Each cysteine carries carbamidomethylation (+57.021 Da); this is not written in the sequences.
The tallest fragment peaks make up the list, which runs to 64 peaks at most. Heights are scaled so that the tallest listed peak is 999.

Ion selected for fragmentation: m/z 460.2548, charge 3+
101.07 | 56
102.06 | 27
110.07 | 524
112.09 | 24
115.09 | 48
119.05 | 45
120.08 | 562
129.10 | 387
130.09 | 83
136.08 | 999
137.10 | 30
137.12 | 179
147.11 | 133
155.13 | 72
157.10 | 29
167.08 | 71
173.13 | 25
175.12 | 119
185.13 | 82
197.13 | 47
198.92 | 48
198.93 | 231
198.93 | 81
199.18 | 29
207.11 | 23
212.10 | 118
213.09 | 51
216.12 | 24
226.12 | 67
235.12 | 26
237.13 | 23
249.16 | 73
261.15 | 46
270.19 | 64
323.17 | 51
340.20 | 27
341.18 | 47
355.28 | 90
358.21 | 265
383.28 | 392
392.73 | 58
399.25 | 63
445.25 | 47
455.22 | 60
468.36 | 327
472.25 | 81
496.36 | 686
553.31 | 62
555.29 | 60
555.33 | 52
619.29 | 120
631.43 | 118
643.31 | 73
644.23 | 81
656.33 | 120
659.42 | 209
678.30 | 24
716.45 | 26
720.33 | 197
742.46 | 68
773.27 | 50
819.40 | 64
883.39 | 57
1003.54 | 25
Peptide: RILLYTM(+15.99)NPNK
Probability: 0.99
PTMs: oxidation on M7 | Formula: C61H103N17O17S | Theoretical neutral mass: 1377.7439 Da | Explained intensity: 61% | Bond coverage: 9 of 10 | Protein match: General transcription and DNA repair factor IIH helicase/translocase subunit XPB (ERCC3, P19447) | Residues: 530-540 | Species: Homo sapiens
Annotated peaks: 112.09 -> R-NH3 immonium; 129.10 -> y1-H2O; 130.09 -> y1-NH3; 136.08 -> Y immonium; 147.11 -> y1; 212.10 -> internal NP; 261.15 -> y2; 270.19 -> b2; 340.20 -> y3-H2O; 341.18 -> y3-NH3; 355.28 -> a3; 358.21 -> y3; 383.28 -> b3; 445.25 -> b7-H2O²⁺; 455.22 -> y4-NH3; 468.36 -> a4; 472.25 -> y4; 496.36 -> b4; 555.29 -> y9²⁺; 619.29 -> y5; 631.43 -> a5; 656.33 -> y6-CH4SO; 659.42 -> b5; 720.33 -> y6; 742.46 -> b6-H2O; 819.40 -> y7-CH4SO; 883.39 -> y7; 1003.54 -> b8-H2O

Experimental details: Organism(s): Homo sapiens. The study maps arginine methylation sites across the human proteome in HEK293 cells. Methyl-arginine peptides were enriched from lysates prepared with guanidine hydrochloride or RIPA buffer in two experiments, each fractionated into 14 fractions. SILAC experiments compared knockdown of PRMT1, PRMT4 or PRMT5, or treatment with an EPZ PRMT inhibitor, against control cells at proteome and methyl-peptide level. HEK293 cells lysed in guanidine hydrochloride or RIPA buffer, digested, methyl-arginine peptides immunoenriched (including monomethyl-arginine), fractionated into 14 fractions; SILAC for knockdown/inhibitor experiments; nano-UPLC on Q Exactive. Conditions of this sample: strain: HEK293; material: cells; method: SILAC labelling; fraction: 13. Proteins were digested with trypsin. Fragmentation type: HCD.